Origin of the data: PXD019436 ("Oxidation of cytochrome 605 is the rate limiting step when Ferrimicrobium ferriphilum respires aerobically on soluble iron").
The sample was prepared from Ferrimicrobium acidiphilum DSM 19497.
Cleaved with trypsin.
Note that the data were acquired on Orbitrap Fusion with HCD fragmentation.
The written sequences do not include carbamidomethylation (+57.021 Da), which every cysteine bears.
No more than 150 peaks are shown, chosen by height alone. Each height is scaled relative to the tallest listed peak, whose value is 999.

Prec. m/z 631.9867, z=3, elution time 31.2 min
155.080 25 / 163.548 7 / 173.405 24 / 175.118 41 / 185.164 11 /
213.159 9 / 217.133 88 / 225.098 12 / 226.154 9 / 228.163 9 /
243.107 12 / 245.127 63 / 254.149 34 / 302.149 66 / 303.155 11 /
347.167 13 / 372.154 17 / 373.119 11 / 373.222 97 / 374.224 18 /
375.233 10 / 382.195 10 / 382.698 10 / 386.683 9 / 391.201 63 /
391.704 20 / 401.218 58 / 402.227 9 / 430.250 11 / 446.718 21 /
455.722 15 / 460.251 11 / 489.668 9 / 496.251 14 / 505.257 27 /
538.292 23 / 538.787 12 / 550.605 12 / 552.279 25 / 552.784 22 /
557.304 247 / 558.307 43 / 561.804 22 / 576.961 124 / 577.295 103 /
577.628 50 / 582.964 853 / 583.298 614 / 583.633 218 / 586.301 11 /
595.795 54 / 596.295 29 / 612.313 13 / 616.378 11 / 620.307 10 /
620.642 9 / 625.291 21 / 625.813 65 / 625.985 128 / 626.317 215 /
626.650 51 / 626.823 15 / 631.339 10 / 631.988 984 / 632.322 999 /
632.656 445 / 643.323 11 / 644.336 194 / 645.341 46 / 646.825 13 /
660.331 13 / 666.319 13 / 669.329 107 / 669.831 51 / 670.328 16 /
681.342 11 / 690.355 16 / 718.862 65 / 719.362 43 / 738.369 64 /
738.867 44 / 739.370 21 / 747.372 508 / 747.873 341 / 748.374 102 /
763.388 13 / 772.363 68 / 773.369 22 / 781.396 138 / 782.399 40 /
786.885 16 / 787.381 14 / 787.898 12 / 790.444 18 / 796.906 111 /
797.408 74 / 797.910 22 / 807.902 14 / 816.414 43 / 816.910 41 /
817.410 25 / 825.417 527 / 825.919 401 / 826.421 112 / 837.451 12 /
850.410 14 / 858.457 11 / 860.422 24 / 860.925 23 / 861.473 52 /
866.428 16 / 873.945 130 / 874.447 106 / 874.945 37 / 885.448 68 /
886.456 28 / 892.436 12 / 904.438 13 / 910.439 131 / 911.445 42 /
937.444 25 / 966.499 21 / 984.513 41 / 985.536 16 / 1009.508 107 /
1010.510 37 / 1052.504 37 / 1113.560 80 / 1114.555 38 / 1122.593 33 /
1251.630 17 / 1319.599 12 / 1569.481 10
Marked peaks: y1 +R 175.118 | y3 +GD 347.167 | y4 +L 460.251 | y5 +P 557.304 | y6 +S 644.336 | y7 +H 781.396 | y7 2+ 391.201 | y8 +E 910.439 | y8 2+ 455.722 | y9 +V 1009.508 | y9 2+ 505.257 | y10 +I 1122.593 | y10 2+ 561.804 | y11 +E 1251.630 | y11 2+ 626.317 | y12 2+ +Q 690.355 | y13 2+ +G 718.862 | y14 2+ +G 747.372 | y15 2+ +V 796.906 | y16 2+ +G 825.417 | y17 2+ +P 873.945 | y17 3+ 582.964 | b2 +FP 245.127 | b3 +G 302.149 | b4 +V 401.218 | b7 +GGQ 643.323 | b8 +E 772.363 | b9 +I 885.448 | b10 +V 984.513 | b11 +E 1113.560 | b12 2+ +H 625.813 | b13 2+ +S 669.329 | b17 2+ 860.422 | y7-H2O 763.388 | y7-H2O 2+ 382.195 | y8-H2O 892.436 | y8-H2O 2+ 446.718 | y9-H2O 2+ 496.251 | y12-H2O 2+ 681.342 | y14-H2O 2+ 738.369 | y15-H2O 2+ 787.898 | y16-H2O 2+ 816.414 | b10-H2O 966.499 | b13-H2O 2+ 660.331 | a2 217.133 | a4 373.222 | precursor-H2O 3+ 625.985 | precursor 3+ 631.988 | int. PG 155.080 | int. IV-CO 185.164 | int. IV 213.159 | int. HS 225.098 | int. GGQ 243.107 | int. PGV 254.149 | int. GGQE 372.154 | b3 isotope 303.155 | a4 isotope 374.224 | y7 2+ isotope 391.704 | y5 isotope 558.307 | y17 3+ isotope 583.298 | y17 3+ 2nd isotope 583.633 | y11 2+ isotope 626.823 | precursor 3+ isotope 632.322 | precursor 3+ 2nd isotope 632.656 | y6 isotope 645.341 | b13 2+ isotope 669.831 | b13 2+ 2nd isotope 670.328 | y13 2+ isotope 719.362 | y14-H2O 2+ isotope 738.867 | y14-H2O 2+ 2nd isotope 739.370 | y14 2+ isotope 747.873 | y14 2+ 2nd isotope 748.374 | b8 isotope 773.369 | y7 isotope 782.399 | y15 2+ isotope 797.408 | y15 2+ 2nd isotope 797.910 | y16-H2O 2+ isotope 816.910 | y16-H2O 2+ 2nd isotope 817.410 | y16 2+ isotope 825.919 | y16 2+ 2nd isotope 826.421 | b17 2+ isotope 860.925 | y17 2+ isotope 874.447 | y17 2+ 2nd isotope 874.945 | b9 isotope 886.456 | y8 isotope 911.445 | y9 isotope 1010.510 | b11 isotope 1114.555
Sequence: FPGVGGQEIVEHSPLGDR
ID confidence: 99%
Alternatives: nothing close
Molecular formula: C83H128N24O27
Theoretical neutral mass: 1892.9381 Da
Precursor error: +0.1 ppm
Cleavages seen: 16 of 17
Source protein: Folylpolyglutamate synthase (fgs, A0A0D8FXS4)
Location: 226-243
Taxon: Ferrimicrobium acidiphilum
Order not fixed by the main ion series: G16-D17